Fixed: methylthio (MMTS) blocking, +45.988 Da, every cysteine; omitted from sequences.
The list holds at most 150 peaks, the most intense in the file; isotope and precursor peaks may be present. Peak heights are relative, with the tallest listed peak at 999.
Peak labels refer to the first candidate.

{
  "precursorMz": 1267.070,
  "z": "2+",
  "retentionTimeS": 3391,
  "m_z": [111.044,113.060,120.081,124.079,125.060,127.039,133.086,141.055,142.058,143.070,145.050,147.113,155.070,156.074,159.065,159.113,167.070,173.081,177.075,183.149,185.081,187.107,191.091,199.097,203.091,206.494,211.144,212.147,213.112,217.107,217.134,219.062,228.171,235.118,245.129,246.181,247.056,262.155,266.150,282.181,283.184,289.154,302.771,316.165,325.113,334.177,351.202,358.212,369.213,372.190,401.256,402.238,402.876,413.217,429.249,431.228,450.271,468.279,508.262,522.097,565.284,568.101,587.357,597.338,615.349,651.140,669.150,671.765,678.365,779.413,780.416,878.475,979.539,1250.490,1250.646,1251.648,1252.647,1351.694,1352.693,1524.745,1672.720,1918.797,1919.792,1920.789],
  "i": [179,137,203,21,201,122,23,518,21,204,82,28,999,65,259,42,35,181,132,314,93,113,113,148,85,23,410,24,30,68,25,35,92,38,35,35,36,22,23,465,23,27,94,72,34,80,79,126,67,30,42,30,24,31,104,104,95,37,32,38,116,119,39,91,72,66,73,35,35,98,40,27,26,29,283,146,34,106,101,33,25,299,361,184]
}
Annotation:
147.113 y1
246.181 y2
508.262 y4
565.284 y5
678.365 y6
779.413 y7
878.475 y8
979.539 y9
1250.646 y12
1351.694 y13
1672.720 y16
1918.797 y18
187.107 b2
334.177 b3
431.228 b4
615.349 b6
228.171 y2-H2O
316.165 b3-H2O
413.217 b4-H2O
597.338 b6-H2O
159.113 a2
587.357 a6
282.181 int(PLA)
358.212 int(FPL)
429.249 int(FPLA)
568.101 int(PCCGD)
669.150 int(PCCGDT)
120.081 immonium F
283.184 int(PLA)+i
780.416 y7+i
1251.648 y12+i
1252.647 y12+2i
1352.693 y13+i
1919.792 y18+i
1920.789 y18+2i
Top hit: SVFPLAPCCGDTPSSTVTLGCLVK
Confidence: near certain
Mods: only the fixed ones; Bonds covered: 15 of 23; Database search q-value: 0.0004; Cleavage: one end was not made by the enzyme; Residues the ladder does not order: S1-V2, L5-A6, P7-C8, C9-D11, P13-S15, C21-L22

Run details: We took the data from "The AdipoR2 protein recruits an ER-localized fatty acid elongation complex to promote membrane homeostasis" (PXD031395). Organisms in this study: Caenorhabditis elegans and Homo sapiens. Conditions of this sample: strain: HEK293; material: cells; genotype: HA::AdipoR2 stable expression; extract: anti-HA immunoprecipitate; method: Q Exactive HF, HCD. The peptides come from proteins digested with trypsin. Peptides were fragmented with HCD.